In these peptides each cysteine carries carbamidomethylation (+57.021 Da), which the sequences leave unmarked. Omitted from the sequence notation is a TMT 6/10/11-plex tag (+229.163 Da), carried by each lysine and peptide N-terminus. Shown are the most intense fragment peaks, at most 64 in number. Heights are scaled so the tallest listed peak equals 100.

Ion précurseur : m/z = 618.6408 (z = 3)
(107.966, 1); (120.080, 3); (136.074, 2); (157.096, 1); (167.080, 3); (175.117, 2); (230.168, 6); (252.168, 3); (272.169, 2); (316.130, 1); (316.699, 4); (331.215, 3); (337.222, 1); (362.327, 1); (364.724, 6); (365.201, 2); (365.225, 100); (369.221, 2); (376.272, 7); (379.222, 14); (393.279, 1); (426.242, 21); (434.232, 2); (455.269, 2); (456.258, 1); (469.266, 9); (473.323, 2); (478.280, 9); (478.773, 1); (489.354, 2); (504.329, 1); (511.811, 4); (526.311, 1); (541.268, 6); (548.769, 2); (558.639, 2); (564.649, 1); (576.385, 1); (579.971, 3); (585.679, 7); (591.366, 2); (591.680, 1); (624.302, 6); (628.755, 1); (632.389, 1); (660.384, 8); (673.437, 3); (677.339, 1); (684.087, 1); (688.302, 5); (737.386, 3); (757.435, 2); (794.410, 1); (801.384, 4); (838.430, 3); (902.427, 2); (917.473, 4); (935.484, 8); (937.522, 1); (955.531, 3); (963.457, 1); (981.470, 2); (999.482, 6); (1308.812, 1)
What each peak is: 426.242 = y4 | 478.280 = b2 | 660.384 = b4-98 | 935.484 = y9-64 | 999.482 = y9 | 230.168 = whole tag | 624.302 = y6-64 | 541.268 = y5 | 688.302 = y6 | 801.384 = y7 | 838.430 = y8-64 | 331.215 = b1 | 737.386 = y7-64 | 955.531 = b7-98 | 120.080 = imm. F | 369.221 = y3 | 548.769 = y10^2 | 591.366 = b3 | 981.470 = y9-18 | 272.169 = y2 | 175.117 = y1 | 757.435 = b5-98 | 902.427 = y8
First choice: TFLS[+79.9663]PPTLM[+15.9949]DGPPR (99%)
Molecular formula: C77[13C]4H130N18[15N]O26PS
Calculated monoisotopic mass: 1852.8997 Da
Bonds covered: 13 of 13
Protein match: CTAGE family member 5 precursor (mia2, A0AB13AB75)
Protein positions: 2383-2396
Precursor neutral mass: 1852.901 Da

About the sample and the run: Organism(s): Danio rerio. Proteins were proteolysed with trypsin. The measurements used Q Exactive Plus as the mass spectrometer and HCD for fragmentation.